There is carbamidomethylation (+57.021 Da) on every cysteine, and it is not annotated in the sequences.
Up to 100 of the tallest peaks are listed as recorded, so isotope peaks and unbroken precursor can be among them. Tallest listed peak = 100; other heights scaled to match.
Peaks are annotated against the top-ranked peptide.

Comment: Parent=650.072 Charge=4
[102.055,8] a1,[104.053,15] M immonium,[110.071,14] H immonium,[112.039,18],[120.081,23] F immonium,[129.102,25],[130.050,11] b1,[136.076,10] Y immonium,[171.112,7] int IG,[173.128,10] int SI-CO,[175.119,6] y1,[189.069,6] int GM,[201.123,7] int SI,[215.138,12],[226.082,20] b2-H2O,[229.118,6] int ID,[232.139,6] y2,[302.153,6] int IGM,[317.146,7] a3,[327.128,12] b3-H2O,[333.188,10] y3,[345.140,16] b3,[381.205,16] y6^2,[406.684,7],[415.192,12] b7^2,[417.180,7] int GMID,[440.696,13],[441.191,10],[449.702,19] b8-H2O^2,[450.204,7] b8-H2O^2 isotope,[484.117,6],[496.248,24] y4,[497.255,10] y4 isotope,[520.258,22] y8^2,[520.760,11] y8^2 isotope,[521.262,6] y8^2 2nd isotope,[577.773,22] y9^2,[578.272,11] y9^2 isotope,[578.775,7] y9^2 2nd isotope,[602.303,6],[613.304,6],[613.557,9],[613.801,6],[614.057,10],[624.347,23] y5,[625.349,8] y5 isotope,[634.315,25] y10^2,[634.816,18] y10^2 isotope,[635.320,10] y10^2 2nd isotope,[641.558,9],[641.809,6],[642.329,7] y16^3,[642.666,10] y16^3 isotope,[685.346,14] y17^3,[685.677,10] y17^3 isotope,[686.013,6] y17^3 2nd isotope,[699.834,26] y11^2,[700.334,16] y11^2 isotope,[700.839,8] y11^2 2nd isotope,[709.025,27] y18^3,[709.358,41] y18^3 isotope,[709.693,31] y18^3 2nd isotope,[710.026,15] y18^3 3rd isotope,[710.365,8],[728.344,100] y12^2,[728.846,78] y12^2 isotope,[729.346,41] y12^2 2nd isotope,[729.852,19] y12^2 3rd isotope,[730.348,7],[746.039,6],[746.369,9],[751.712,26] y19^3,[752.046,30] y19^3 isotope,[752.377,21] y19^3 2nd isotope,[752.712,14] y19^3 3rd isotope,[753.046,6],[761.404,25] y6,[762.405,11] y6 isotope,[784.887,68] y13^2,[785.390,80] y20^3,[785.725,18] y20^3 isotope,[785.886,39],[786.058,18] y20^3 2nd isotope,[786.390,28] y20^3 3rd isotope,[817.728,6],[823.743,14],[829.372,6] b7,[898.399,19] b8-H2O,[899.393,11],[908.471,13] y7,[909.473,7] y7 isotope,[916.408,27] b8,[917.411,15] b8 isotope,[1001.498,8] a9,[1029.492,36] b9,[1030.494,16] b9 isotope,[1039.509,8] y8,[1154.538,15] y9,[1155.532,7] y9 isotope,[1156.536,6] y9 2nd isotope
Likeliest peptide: (ac)-SNTQAERSIIGMIDMFHKYTGR
Confidence in the match: very high, 99%
Not ruled out: -
Calculated mass: 2596.2526 Da | Bonds covered: 21 of 21 | Protein match: Protein S100-A7A (S100A7A, Q86SG5) | Location: 2-23 | Organism: Homo sapiens | Measured neutral mass: 2596.259 Da | Order not fixed by the main ion series: none

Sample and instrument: Sampled organism(s): Homo sapiens. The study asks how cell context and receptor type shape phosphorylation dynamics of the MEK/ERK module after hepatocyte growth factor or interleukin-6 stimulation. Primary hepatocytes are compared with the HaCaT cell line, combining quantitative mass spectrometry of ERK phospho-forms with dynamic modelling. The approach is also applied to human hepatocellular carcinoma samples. Protein digestion was performed with trypsin. Fragment ions were generated by HCD.